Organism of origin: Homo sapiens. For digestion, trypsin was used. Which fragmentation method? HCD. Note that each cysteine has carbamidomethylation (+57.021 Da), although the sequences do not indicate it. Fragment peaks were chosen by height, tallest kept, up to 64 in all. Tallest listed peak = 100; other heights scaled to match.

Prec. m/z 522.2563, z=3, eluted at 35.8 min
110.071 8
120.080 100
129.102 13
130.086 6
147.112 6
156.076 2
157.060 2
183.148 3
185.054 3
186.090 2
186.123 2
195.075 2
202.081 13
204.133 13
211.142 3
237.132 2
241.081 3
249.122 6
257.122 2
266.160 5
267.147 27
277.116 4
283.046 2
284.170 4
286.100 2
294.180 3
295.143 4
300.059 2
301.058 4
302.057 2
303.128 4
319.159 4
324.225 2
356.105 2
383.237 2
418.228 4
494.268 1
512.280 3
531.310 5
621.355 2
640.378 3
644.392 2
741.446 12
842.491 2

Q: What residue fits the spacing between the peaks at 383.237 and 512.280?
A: It works out to 129.043, which fits glutamate (E) (residue mass 129.043).

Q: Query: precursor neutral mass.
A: Using (m/z − 1.00728) × 3, the mass is 1563.747 Da.

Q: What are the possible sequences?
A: FFEEDGSLKEVHK - 99%

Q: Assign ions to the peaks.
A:
  110.071 imm(H)
  120.080 imm(F)
  129.102 y1-H2O
  130.086 y1-NH3
  147.112 y1
  237.132 int VH
  249.122 int FE-CO
  266.160 y2-H2O
  267.147 a2
  277.116 int FE
  284.170 y2
  295.143 b2
  383.237 y3
  494.268 y4-H2O
  512.280 y4
  640.378 y5

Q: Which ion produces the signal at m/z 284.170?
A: m/z 284.170 = y2; the last 2 residues (HK), charge 1+.